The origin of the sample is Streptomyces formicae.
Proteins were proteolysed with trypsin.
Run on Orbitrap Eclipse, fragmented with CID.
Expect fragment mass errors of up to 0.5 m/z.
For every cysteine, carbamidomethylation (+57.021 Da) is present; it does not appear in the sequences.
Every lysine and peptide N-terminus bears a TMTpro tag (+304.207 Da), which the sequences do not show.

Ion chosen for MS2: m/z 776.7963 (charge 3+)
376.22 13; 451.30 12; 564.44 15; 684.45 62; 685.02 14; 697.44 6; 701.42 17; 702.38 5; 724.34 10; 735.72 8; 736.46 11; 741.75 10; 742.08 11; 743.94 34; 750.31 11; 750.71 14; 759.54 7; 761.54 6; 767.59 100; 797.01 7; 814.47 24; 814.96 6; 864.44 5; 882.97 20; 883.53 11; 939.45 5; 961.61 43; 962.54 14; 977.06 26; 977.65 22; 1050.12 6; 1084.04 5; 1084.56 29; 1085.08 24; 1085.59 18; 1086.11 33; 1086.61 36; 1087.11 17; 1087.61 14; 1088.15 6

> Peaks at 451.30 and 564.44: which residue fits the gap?
The gap amounts to 113.14; the matching residue is leucine or isoleucine (L/I) at residue mass 113.08.

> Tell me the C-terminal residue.
Lysine [K].

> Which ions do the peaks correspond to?
mz,ion
451.30,y1
564.44,y2
736.46,y4
961.61,y7
697.44,y8²⁺
814.47,y10²⁺
977.06,y13²⁺
376.22,b1
701.42,b4
684.45,b7²⁺
761.54,b9²⁺
797.01,b10²⁺
882.97,b12²⁺
939.45,b13²⁺
702.38,b4 M+1
962.54,y7 M+1

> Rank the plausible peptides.
1. APLDYAKPGAGDIK (99%)

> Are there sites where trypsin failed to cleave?
The peptide contains none.

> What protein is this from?
Putative exported protease (KY5_4369, A0A291QD07), residues 79 to 92.

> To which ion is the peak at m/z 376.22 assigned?
The signal at m/z 376.22 corresponds to b1, namely the first residue (A), charge 1+.